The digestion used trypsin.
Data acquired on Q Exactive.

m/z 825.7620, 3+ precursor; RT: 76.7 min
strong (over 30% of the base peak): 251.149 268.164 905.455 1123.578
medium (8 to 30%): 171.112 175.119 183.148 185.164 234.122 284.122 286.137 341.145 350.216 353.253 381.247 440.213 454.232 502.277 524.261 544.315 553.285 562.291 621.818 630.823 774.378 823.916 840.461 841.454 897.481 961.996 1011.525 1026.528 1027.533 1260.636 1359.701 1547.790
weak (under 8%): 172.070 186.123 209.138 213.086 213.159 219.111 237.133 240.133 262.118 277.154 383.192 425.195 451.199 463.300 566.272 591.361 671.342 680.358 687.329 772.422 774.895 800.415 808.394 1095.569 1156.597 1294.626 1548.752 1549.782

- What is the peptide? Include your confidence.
  IGDPAVLYVGMVHPEGPAQQAGLR
Reliability: very strong

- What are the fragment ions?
  y(1)+ 175.119, y(5)+ 544.315, y(8)+ 840.461, y(9)+ 897.481, y(10)+ 1026.528, y(11)+ 1123.578, y(11)++ 562.291, y(12)+ 1260.636, y(12)++ 630.823, y(13)+ 1359.701, y(13)++ 680.358, y(15)+ 1547.790, y(15)++ 774.378, y(16)++ 823.916, y(17)++ 905.455, y(18)++ 961.996, y(19)++ 1011.525, y(21)++ 1095.569, b(2)+ 171.112, b(3)+ 286.137, b(4)+ 383.192, b(5)+ 454.232, y(11)-H2O++ 553.285, y(12)-H2O++ 621.818, y(13)-H2O++ 671.342, VL-CO internal 185.164, VH-CO internal 209.138, DP internal 213.086, VL internal 213.159, VH internal 237.133, PAV internal 268.164, LY internal 277.154, DPA internal 284.122, GDPA internal 341.145, PAVL internal 381.247, GMVH internal 425.195, YVGM internal 451.199

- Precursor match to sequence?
  The m/z calculates to 825.7653, so the error is -4.0 ppm.